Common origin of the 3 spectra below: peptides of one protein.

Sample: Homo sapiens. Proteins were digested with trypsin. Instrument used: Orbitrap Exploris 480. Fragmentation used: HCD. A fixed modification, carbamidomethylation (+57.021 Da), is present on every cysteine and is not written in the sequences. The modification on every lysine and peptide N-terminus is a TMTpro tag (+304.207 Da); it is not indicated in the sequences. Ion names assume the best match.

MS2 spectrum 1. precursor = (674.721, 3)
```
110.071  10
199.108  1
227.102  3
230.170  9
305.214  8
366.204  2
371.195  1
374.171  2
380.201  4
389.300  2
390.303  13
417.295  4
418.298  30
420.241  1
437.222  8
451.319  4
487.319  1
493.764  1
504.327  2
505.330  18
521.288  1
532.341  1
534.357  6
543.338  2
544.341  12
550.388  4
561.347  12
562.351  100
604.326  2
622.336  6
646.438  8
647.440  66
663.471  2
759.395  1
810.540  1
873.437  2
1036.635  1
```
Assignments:
- y_1, 451.319
- y_2, 550.388
- y_3, 663.471
- y_4, 810.540
- y_6, 1036.635
- b_1, 420.241
- b_2, 521.288
- b_3, 622.336
- b_4, 759.395
- b_4++, 380.201
- b_5, 873.437
- b_5++, 437.222
- b_6++, 493.764
- b_3-H2O, 604.326
- b_4-H2O++, 371.195
- H immonium, 110.071
- whole tag, 305.214
Match: DTTHNLPEFIVK (confident)

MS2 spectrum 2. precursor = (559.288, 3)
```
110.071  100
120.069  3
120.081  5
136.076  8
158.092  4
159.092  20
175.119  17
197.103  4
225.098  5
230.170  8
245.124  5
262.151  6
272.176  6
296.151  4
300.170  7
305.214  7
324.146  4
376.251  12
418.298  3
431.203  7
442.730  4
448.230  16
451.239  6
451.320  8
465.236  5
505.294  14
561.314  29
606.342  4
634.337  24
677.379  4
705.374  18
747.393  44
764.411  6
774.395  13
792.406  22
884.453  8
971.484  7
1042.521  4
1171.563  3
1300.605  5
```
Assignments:
- y_1, 175.119
- y_2, 262.151
- y_3, 448.230
- y_4, 561.314
- y_5, 747.393
- y_6, 884.453
- y_6++, 442.730
- y_7, 971.484
- y_8, 1042.521
- y_9, 1171.563
- y_10, 1300.605
- b_1, 376.251
- b_2, 505.294
- b_3, 634.337
- b_4, 705.374
- b_5, 792.406
- b_6++, 465.236
- y_1-NH3, 158.092
- y_2-NH3, 245.124
- y_3-NH3, 431.203
- b_5-H2O, 774.395
- a_3, 606.342
- a_4, 677.379
- a_5, 764.411
- internal SH-CO, 197.103
- internal SH, 225.098
- internal WL-CO, 272.176
- internal HW-CO, 296.151
- internal WL, 300.170
- internal HW, 324.146
- H immonium, 110.071
- W immonium, 159.092
- whole tag, 305.214
Match: AEEASHWLWSR (confident)

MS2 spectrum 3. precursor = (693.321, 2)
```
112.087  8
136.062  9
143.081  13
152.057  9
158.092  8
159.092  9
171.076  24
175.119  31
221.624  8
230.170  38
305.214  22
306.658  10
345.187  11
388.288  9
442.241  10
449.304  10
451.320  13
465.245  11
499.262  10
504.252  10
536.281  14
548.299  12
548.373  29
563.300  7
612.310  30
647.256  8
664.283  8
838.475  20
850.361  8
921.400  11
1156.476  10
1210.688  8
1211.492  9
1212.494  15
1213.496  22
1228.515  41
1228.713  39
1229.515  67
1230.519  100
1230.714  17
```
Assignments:
- y_1, 175.119
- y_5, 504.252
- y_6, 664.283
- y_7, 850.361
- y_8, 921.400
- b_1, 465.245
- b_2, 536.281
- y_1-NH3, 158.092
- y_6-NH3, 647.256
- R-NH3 immonium, 112.087
- W immonium, 159.092
- whole tag, 305.214
Match: CAWCGGQSR (confident)

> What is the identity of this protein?
Plexin-B2 (PLXNB2, O15031).